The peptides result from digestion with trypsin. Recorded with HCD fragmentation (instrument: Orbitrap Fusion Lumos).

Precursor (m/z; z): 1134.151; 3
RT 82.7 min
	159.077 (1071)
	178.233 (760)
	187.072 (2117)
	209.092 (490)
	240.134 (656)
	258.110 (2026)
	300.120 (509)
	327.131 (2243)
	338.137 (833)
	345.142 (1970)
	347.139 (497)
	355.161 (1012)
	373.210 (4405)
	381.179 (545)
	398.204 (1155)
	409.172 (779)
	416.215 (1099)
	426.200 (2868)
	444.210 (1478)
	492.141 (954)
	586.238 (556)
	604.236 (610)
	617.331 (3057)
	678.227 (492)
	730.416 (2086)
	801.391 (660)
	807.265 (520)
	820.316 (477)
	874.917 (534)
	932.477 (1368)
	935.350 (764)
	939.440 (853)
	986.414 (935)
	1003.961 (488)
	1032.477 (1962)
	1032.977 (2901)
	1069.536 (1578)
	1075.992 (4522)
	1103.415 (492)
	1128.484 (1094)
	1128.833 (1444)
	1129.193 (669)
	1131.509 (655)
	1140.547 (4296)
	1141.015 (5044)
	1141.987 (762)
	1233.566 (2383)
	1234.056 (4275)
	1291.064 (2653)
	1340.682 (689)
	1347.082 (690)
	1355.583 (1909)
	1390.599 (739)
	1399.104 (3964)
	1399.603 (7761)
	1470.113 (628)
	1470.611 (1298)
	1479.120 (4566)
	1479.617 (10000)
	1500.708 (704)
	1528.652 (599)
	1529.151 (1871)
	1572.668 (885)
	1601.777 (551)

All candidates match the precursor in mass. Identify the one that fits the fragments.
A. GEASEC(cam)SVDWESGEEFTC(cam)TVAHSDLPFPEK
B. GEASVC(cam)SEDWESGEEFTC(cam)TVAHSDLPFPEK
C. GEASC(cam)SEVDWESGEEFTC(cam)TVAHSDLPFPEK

B; GEASVC(cam)SEDWESGEEFTC(cam)TVAHSDLPFPEK.

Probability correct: 0.99
Matched peaks:
a2 159.08
b2 187.07
b3 258.11
b4-H2O 327.13
b4 345.14
internal-SVC(cam) 347.14
y3 373.21
a5 416.22
b5-H2O 426.20
b5 444.21
internal-C(cam)SED 492.14
b6-H2O 586.24
b6 604.24
y5 617.33
y6 730.42
y14²⁺ 801.39
b8 820.32
y15²⁺ 874.92
y8 932.48
b9 935.35
y16²⁺ 939.44
y17²⁺ 1003.96
y18²⁺ 1032.48
y18²⁺ M+1 1032.98
y9 1069.54
y19²⁺ 1075.99
b10-H2O 1103.42
p-NH3³⁺ 1128.48
y20-H2O²⁺ 1131.51
y21²⁺ 1233.57
y22²⁺ 1291.06
y12 1340.68
y23-NH3²⁺ 1347.08
y23²⁺ 1355.58
y24-NH3²⁺ 1390.60
y24²⁺ 1399.10
y24²⁺ M+1 1399.60
y25-H2O²⁺ 1470.11
y25-NH3²⁺ 1470.61
y25²⁺ 1479.12
y25²⁺ M+1 1479.62
y13 1500.71
y26²⁺ 1528.65
y26²⁺ M+1 1529.15
y14 1601.78